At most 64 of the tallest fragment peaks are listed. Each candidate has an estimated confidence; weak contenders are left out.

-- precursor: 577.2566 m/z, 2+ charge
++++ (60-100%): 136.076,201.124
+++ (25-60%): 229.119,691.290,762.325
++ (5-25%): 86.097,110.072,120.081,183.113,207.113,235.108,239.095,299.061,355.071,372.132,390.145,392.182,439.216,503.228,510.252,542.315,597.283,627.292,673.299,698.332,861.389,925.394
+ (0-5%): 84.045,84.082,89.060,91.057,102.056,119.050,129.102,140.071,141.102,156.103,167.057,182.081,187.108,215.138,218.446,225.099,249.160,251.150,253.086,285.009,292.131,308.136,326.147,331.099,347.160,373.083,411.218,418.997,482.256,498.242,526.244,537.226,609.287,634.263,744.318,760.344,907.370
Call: DLYAGMLHSM[Oxidation]
Confidence in the match: very high
Other possibilities: none
Mods: oxidation on M10 | Molecular formula: C49H76N12O16S2 | Calculated monoisotopic mass: 1152.4944 Da | Intensity explained: 76% | Taxon: Homo sapiens | Neutral mass: 1152.499 Da
Fragment annotation:
- y2, 253.086
- y3, 390.145
- y4, 503.228
- y6, 691.290
- y7, 762.325
- y8, 925.394
- b2, 229.119
- b3, 392.182
- y1-CH4SO, 102.056
- y3-CH4SO, 326.147
- y3-H2O, 372.132
- y6-CH4SO, 627.292
- y7-CH4SO, 698.332
- y7-H2O, 744.318
- y8-CH4SO, 861.389
- a2, 201.124
- internal-YA-CO, 207.113
- internal-HS, 225.099
- internal-YA, 235.108
- internal-LH, 251.150
- internal-YAG, 292.131
- internal-GMLH, 439.216
- Imm-L/I, 86.097
- Imm-H, 110.072
- Imm-Y, 136.076

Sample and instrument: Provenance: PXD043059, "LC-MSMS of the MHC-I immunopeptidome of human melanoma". Sample species: Homo sapiens. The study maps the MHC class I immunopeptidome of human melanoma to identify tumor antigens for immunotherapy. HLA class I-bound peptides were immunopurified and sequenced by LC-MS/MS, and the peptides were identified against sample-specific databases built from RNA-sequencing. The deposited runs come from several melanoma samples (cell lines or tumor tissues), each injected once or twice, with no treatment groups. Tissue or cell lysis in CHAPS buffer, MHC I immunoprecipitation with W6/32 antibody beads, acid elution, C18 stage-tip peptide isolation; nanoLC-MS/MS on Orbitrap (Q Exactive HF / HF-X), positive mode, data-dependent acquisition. Recorded for this sample: extract: MHC class I immunoprecipitated peptides. Was there a digestion step? No, the peptides were measured without protease treatment.